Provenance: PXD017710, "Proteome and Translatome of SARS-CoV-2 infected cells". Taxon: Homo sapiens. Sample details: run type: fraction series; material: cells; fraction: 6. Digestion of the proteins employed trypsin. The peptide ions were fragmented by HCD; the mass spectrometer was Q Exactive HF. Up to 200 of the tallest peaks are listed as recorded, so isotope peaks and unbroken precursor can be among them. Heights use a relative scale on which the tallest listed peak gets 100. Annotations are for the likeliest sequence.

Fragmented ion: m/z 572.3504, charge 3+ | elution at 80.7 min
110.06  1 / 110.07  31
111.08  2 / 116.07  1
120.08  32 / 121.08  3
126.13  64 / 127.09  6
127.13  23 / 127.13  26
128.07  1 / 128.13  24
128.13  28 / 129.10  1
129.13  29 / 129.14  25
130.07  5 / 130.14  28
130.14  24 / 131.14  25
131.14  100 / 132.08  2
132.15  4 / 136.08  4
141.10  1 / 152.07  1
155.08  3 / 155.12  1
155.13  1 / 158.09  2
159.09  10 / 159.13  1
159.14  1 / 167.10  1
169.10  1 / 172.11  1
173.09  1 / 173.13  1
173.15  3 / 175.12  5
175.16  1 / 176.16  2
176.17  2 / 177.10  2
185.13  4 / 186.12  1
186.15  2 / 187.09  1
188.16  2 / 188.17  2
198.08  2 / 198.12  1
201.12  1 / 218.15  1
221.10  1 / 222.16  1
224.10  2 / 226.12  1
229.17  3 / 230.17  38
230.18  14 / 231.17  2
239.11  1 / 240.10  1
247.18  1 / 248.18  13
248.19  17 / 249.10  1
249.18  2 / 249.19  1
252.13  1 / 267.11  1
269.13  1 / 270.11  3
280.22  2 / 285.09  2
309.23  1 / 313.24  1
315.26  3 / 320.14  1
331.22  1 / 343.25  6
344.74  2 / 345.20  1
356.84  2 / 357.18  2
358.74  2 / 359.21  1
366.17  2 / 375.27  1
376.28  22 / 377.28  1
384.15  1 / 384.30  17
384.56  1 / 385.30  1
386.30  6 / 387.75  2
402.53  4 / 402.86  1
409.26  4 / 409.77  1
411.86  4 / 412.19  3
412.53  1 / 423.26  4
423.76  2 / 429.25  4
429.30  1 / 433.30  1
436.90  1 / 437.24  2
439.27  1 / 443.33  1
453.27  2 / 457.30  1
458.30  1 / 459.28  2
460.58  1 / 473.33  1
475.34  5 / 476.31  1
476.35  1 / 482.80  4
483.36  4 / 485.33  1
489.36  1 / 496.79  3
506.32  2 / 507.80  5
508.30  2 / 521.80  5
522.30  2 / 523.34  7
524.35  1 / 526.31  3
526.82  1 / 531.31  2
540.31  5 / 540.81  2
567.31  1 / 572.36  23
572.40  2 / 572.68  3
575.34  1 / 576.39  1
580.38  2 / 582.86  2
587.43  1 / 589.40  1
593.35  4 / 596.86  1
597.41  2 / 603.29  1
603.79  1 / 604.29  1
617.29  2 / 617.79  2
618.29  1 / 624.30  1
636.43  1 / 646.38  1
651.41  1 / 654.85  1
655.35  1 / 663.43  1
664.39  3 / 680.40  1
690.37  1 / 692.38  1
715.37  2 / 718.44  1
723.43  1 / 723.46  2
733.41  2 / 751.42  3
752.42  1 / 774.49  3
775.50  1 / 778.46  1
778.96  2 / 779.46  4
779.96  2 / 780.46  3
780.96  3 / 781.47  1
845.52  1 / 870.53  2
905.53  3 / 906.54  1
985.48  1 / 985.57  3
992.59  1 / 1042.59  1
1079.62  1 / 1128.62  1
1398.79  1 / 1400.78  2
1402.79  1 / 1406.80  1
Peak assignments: 376.28 y1 +K[+229.1629]; 523.34 y2 +F; 636.43 y3 +L; 723.46 y4 +S; 870.53 y5 +F; 1128.62 y7 +EE; 587.43 b1 +[+229.1629]-K[+229.1629]; 358.74 b2^2 +E; 845.52 b3 +E; 423.26 b3^2; 992.59 b4 +F; 496.79 b4^2; 1079.62 b5 +S; 540.31 b5^2; 596.86 b6^2 +L; 506.32 y2-NH3; 531.31 b5-H2O^2; 120.08 immonium F; 230.17 whole tag; 126.13 tag reporter; 127.13 tag reporter; 127.13 tag reporter; 128.13 tag reporter; 128.13 tag reporter; 129.13 tag reporter; 129.14 tag reporter; 130.14 tag reporter; 130.14 tag reporter; 131.14 tag reporter; 131.14 tag reporter; 121.08 immonium F+i; 132.15 tag reporter+i; 231.17 whole tag+i; 377.28 y1+i; 423.76 b3^2+i; 524.35 y2+i; 540.81 b5^2+i
Candidate: [+229.1629]-K[+229.1629]EEFSLFK[+229.1629] - 0.99
Explained intensity: 56%
Source protein: Metal transporter CNNM3 (CNNM3, Q8NE01)
Location: 475-482
Precursor neutral mass: 1714.029 Da
Residues whose order the peaks leave open: none